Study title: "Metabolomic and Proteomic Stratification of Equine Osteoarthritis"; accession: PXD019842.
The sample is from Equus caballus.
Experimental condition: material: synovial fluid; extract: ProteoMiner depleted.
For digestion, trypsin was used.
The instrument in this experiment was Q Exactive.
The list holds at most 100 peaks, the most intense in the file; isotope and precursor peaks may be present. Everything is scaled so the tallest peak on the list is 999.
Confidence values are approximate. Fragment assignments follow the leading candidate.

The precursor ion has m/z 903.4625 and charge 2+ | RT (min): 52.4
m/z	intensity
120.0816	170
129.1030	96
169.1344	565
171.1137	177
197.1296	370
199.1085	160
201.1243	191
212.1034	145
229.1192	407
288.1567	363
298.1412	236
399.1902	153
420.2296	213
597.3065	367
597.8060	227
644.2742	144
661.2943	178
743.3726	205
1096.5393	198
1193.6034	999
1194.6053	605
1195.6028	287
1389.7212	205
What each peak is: y3 +C(+57.02)IK (420.2296), y10 (1096.5393), y11 +P (1193.6034), y11²⁺ (597.3065), y13 +PV (1389.7212), b2 +ID (229.1192), y1-H2O (129.1030), b3-H2O (298.1412), b4-H2O (399.1902), a2 (201.1243), a3 (288.1567), int(PV-CO) (169.1344), int(TP-CO) (171.1137), int(PV) (197.1296), int(TP) (199.1085), int(PGG) (212.1034), y11²⁺+i (597.8060), y11+i (1194.6053), y11+2i (1195.6028)
Peptide matches:
  IDSTPVPGGTYNALC(+57.02)IK	probable, 90%
Precursor error: +4.2 ppm
Share of listed intensity explained: 90%
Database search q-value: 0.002
From protein: Sushi domain containing 5 (SUSD5, A0A9L0R1M5)
Protein's organism: Equus caballus
Observed mass: 1804.910 Da